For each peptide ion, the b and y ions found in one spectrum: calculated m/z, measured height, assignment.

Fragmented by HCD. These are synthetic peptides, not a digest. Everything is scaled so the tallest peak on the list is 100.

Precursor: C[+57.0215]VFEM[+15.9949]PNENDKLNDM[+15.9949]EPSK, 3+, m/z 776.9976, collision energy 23
260.106 = 37 b_2,
331.198 = 3 y_3,
407.175 = 11 b_3,
536.217 = 8 b_4,
607.276 = 4 y_5,
653.801 = 1 y_11++,
683.253 = 10 b_5,
747.324 = 2 b_12++,
775.344 = 1 y_13++,
823.870 = 44 y_14++,
836.345 = 3 y_7,
861.859 = 3 b_14++,
897.388 = 23 y_15++,
961.909 = 24 y_16++,
1035.443 = 100 y_17++,
1084.977 = 2 y_18++

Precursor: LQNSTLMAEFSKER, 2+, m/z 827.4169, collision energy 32
175.119 = 12 y_1,
242.150 = 54 b_2,
304.162 = 7 y_2,
356.193 = 14 b_3,
432.257 = 3 y_3,
443.225 = 5 b_4,
499.242 = 5 y_8++,
519.289 = 14 y_4,
544.273 = 2 b_5,
555.784 = 2 y_9++,
606.308 = 2 y_10++,
649.824 = 3 y_11++,
657.357 = 2 b_6,
666.357 = 28 y_5,
706.846 = 21 y_12++,
770.875 = 6 y_13++,
795.400 = 32 y_6,
866.437 = 72 y_7,
997.477 = 100 y_8,
1110.561 = 58 y_9,
1211.609 = 34 y_10,
1298.641 = 34 y_11,
1412.684 = 69 y_12

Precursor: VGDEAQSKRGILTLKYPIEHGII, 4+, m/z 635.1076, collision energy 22
587.328 = 50 b_16+++,
765.081 = 50 b_21+++,
778.446 = 50 y_7,
794.444 = 50 y_21+++,
798.957 = 50 b_15++,
802.776 = 100 b_22+++,
813.452 = 100 y_22+++

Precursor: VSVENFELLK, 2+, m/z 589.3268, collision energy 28
147.113 = 14 y_1,
187.108 = 55 b_2,
260.197 = 9 y_2,
286.176 = 3 b_3,
373.281 = 10 y_3,
415.219 = 6 b_4,
446.742 = 2 y_7++,
496.277 = 30 y_8++,
502.324 = 10 y_4,
529.262 = 2 b_5,
539.793 = 7 y_9++,
649.392 = 14 y_5,
763.435 = 52 y_6,
805.373 = 1 b_7,
892.477 = 100 y_7,
918.457 = 2 b_8,
991.546 = 80 y_8,
1031.541 = 1 b_9,
1078.578 = 80 y_9

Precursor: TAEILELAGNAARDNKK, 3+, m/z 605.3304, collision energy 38
147.113 = 18 y_1,
173.092 = 100 b_2,
275.208 = 6 y_2,
302.135 = 74 b_3,
389.251 = 11 y_3,
415.219 = 9 b_4,
458.752 = 2 y_8++,
487.262 = 11 y_9++,
504.278 = 2 y_4,
522.781 = 19 y_10++,
528.303 = 2 b_5,
579.323 = 22 y_11++,
643.844 = 19 y_12++,
657.345 = 2 b_6,
660.379 = 2 y_5,
700.386 = 21 y_13++,
731.416 = 6 y_6,
756.928 = 6 y_14++,
770.392 = 3 b_15++,
802.453 = 6 y_7,
821.450 = 5 y_15++,
916.496 = 8 y_8,
973.517 = 26 y_9,
1012.531 = 4 b_10,
1044.554 = 27 y_10,
1157.639 = 12 y_11,
1286.681 = 7 y_12,
1399.765 = 3 y_13

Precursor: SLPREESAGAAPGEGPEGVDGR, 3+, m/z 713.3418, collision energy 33
175.119 = 3 y_1,
201.123 = 4 b_2,
232.140 = 30 y_2,
347.167 = 8 y_3,
365.180 = 6 y_7++,
393.691 = 3 y_8++,
446.236 = 2 y_4,
464.230 = 1 b_9++,
503.257 = 18 y_5,
535.249 = 39 y_11++,
570.768 = 2 y_12++,
632.300 = 6 y_6,
712.362 = 3 b_6,
729.353 = 20 y_7,
786.374 = 39 y_8,
799.394 = 4 b_7,
870.432 = 4 b_8,
915.417 = 12 y_9,
927.453 = 20 b_9,
969.451 = 4 y_20++,
972.438 = 27 y_10,
998.490 = 25 b_10,
1069.491 = 100 y_11,
1140.528 = 1 y_12,
1352.644 = 2 b_14,
1409.666 = 2 b_15

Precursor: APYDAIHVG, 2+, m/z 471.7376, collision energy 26
169.097 = 16 b_2,
175.108 = 6 y_2,
312.167 = 12 y_3,
332.160 = 2 b_3,
384.687 = 15 b_7++,
387.693 = 4 y_7++,
425.251 = 3 y_4,
434.222 = 2 b_8++,
436.219 = 100 y_8++,
447.187 = 5 b_4,
496.288 = 8 y_5,
611.315 = 23 y_6,
631.309 = 3 b_6,
768.367 = 7 b_7,
774.378 = 37 y_7,
871.431 = 6 y_8

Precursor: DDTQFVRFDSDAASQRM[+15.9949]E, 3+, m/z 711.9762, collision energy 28
148.060 = 6 y_1,
231.061 = 39 b_2,
290.131 = 2 y_4++,
295.096 = 4 y_2,
332.109 = 20 b_3,
333.647 = 14 y_5++,
369.166 = 11 y_6++,
404.685 = 5 y_7++,
431.706 = 3 b_7++,
451.197 = 17 y_3,
460.167 = 14 b_4,
505.714 = 1 y_9++,
562.754 = 3 b_9++,
579.255 = 29 y_4,
606.270 = 4 b_10++,
607.236 = 19 b_5,
663.784 = 13 b_11++,
666.288 = 100 y_5,
699.302 = 9 b_12++,
706.304 = 18 b_6,
714.812 = 44 y_12++,
734.821 = 2 b_13++,
737.325 = 63 y_6,
764.346 = 54 y_13++,
808.362 = 26 y_7,
837.881 = 93 y_14++,
862.405 = 13 b_7,
901.910 = 35 y_15++,
920.416 = 12 b_16++,
923.389 = 9 y_8,
952.434 = 22 y_16++,
993.934 = 3 b_17++,
1009.474 = 5 b_8,
1010.421 = 13 y_9,
1124.501 = 9 b_9,
1211.533 = 4 b_10,
1272.516 = 2 y_11,
1326.560 = 12 b_11,
1397.597 = 7 b_12,
1468.634 = 3 b_13